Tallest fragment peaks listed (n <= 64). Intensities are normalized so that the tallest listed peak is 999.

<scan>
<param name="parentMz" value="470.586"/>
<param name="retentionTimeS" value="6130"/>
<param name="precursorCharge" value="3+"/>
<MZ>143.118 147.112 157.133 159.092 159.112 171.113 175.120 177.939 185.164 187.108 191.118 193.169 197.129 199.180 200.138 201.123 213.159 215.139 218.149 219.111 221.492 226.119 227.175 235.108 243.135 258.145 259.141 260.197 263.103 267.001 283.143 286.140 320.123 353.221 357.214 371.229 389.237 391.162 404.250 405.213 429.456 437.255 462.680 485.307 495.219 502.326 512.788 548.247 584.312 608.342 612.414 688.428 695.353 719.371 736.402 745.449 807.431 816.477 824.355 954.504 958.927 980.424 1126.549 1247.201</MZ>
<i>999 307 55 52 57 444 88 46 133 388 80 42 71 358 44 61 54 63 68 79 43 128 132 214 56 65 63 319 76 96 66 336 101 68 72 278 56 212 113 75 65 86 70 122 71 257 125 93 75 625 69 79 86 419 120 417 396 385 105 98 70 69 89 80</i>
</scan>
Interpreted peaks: y_1 = 147.112 | y_2 = 218.149 | y_3 = 404.250 | y_5 = 608.342 | y_6 = 736.402 | y_7 = 807.431 | y_8 = 954.504 | y_10 = 1126.549 | b_2 = 171.113 | y_2-H2O = 200.138 | y_2-NH3 = 201.123 | y_6-NH3 = 719.371 | a_2 = 143.118 | internal IGD = 286.140 | internal GDF = 320.123 | internal GDFA = 391.162 | internal FK[+58.0055]A = 405.213
Proposed sequence: AVIGDFAQGFK[+58.0055]AK [moderate, 75%]

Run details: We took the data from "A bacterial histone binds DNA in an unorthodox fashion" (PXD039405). Sample details: organism: Bdellovibrio bacteriovorus; material: cells; extract: whole cell extract; method: Q Exactive, HCD, 120 min gradient. Proteins were digested with trypsin. Which fragmentation method? HCD.